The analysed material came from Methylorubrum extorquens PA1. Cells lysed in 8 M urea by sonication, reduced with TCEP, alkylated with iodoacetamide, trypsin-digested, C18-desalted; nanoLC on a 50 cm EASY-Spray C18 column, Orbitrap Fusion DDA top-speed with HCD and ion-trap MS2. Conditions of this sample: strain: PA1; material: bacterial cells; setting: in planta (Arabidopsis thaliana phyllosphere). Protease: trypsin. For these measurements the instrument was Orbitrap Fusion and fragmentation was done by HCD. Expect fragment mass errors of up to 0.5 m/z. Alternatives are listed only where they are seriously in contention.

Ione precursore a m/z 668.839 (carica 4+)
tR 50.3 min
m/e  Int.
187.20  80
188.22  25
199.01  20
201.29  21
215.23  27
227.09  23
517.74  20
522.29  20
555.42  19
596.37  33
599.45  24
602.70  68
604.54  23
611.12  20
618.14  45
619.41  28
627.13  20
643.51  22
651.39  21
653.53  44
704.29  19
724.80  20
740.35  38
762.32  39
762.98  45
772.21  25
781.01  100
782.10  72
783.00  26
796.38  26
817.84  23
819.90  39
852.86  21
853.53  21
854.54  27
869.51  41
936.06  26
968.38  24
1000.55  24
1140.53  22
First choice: IAEPEAEVEAAPEPVAAEPEPAAEKK 0.90
Modifications: none | Cleavages seen: 8 of 25 | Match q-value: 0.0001 | Protein: MucR family transcriptional regulator (BK022_13620, A0A1S1P548) | Neutral mass: 2671.327 Da | Residues the ladder does not order: I1-A6, V8-E9, A11-V15, A16-E18, P21-K26
Marked peaks: {"522.29": "b5-H2O", "611.12": "b6", "643.51": "y6", "740.35": "b7", "772.21": "y7", "817.84": "y16(2+)", "852.86": "y17(2+)", "869.51": "y8", "968.38": "b9", "1140.53": "y11"}